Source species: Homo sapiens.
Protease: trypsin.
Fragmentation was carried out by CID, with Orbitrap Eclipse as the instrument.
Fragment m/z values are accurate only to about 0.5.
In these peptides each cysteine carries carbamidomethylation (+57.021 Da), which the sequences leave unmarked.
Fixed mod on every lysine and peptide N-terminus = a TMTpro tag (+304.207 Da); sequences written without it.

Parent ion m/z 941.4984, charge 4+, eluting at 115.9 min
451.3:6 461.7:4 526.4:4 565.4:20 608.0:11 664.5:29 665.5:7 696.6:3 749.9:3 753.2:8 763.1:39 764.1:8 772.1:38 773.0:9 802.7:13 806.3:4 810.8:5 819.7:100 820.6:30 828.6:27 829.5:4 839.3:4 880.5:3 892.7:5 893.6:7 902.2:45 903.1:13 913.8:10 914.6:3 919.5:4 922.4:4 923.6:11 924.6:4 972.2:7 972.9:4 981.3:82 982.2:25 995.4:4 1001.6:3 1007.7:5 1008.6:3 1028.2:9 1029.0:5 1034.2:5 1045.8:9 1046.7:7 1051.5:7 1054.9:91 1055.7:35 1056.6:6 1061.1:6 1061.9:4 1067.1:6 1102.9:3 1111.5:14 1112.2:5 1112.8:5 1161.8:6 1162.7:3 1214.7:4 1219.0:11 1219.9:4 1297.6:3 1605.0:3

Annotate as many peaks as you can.
451.3: y1 | 565.4: y2 | 664.5: y3 | 892.7: y5 | 1007.7: y6 | 981.3: y15++ | 1054.9: y16++ | 1111.5: y17++ | 1161.8: y18++ | 1219.0: y19++ | 922.4: b6 | 1051.5: b7 | 1214.7: b8 | 608.0: b8++ | 772.1: b11++ | 828.6: b12++ | 902.2: b13++ | 923.6: y14-H2O++ | 1045.8: y16-H2O++ | 665.5: y3 isotope | 1008.6: y6 isotope

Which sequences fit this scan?
ADFNAVEYINTLFPTEQSLANIDEVVNK
Match probability: 99%
Next best: n/a

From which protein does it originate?
Vacuolar protein sorting-associated protein 53 homolog (VPS53, Q5VIR6), residues 40 to 67.

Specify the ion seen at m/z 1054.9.
mz=1054.9; ion=y16++; description=the last 16 residues (FPTEQSLANIDEVVNK), charge 2+

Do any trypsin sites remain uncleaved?
No, none.